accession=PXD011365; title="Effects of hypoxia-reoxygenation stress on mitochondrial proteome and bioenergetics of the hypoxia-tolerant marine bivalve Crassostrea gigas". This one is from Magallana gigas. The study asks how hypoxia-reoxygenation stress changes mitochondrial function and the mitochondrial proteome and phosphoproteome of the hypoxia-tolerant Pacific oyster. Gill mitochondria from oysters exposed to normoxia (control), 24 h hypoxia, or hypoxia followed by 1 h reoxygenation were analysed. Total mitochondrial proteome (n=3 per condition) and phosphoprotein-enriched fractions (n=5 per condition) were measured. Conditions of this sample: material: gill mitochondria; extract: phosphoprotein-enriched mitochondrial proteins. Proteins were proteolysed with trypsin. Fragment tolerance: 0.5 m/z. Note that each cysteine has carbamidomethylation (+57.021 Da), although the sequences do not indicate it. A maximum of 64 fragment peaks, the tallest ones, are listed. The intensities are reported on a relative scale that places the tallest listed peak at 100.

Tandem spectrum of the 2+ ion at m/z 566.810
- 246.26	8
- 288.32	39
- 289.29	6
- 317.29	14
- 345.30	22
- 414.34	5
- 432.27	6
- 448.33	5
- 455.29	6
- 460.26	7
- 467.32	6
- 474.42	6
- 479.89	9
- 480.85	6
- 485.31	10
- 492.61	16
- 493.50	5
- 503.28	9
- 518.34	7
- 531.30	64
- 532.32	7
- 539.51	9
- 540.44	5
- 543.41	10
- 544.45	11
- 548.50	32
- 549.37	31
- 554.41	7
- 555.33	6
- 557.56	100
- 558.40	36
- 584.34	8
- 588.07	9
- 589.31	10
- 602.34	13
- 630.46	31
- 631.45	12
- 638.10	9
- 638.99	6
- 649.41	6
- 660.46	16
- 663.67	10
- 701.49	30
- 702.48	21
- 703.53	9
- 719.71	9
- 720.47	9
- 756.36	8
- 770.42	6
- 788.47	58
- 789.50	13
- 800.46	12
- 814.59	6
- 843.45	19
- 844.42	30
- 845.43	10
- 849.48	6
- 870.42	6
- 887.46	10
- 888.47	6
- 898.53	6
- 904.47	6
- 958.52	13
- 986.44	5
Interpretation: SSGLSAVWVAR - 99%
Elemental formula: C50H81N15O15
Calculated monoisotopic mass: 1131.6037 Da
Matched intensity: 48%
Bonds covered: 6 of 10
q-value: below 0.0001
Order taken from the database: G3-L4, W8-V9, A10-R11
Peak identities:
557.56 → p-H2O++
531.30 → y4
788.47 → y7
630.46 → y5
701.49 → y6
345.30 → y3 or b4
317.29 → a4
958.52 → b10 or y9
789.50 → y7 13C
602.34 → b7
631.45 → y5 13C
887.46 → b9
485.31 → b6-H2O
503.28 → b6
479.89 → y9++
584.34 → b7-H2O
246.26 → y2
532.32 → y4 13C
432.27 → b5
888.47 → b9 13C
414.34 → b5-H2O